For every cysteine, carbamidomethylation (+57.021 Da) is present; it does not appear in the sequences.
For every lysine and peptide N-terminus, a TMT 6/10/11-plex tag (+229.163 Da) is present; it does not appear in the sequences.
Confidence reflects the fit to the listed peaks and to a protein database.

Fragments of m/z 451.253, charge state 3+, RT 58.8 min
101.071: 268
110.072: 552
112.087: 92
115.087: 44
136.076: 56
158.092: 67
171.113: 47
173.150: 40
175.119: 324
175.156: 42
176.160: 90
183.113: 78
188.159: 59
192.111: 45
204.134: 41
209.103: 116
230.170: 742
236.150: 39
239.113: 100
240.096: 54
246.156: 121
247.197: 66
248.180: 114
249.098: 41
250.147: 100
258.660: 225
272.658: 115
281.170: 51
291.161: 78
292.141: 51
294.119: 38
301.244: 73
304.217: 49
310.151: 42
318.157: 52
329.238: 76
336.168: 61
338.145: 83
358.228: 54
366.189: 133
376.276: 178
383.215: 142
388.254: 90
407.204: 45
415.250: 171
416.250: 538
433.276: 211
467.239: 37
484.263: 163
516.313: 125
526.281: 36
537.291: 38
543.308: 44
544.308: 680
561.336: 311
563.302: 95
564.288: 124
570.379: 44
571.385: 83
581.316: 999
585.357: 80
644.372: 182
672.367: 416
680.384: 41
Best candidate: WQQVPTHAR
Reliability: 0.99
PTMs: only the fixed ones
Formula: C58[13C]4H95N18[15N]O15
Explained intensity: 69%
Precursor neutral mass: 1350.737 Da
Order taken from the database: none
What each peak is:
| m/z | ion |
|---|---|
| 101.071 | immonium Q |
| 110.072 | immonium H |
| 112.087 | immonium R-17 |
| 158.092 | y1-17 |
| 175.119 | y1 |
| 192.111 | y3^2+ |
| 209.103 | int HA |
| 230.170 | tag ion |
| 239.113 | int TH |
| 246.156 | y2 |
| 291.161 | y5^2+ |
| 292.141 | int THA-18 |
| 310.151 | int THA |
| 318.157 | int PTH-18 |
| 336.168 | int PTH |
| 366.189 | y3-17 |
| 383.215 | y3 |
| 388.254 | a1 |
| 407.204 | int PTHA |
| 416.250 | b1 |
| 467.239 | y4-17 |
| 484.263 | y4 |
| 516.313 | a2 |
| 544.308 | b2 |
| 563.302 | y5-18 |
| 564.288 | y5-17 |
| 581.316 | y5 |
| 644.372 | a3 |
| 672.367 | b3 |
| 680.384 | y6 |

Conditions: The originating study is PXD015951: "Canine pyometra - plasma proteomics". The analysed material came from Canis lupus familiaris. Conditions of this sample: material: blood plasma. Protease for the digest: trypsin. Spectra from Q Exactive Plus.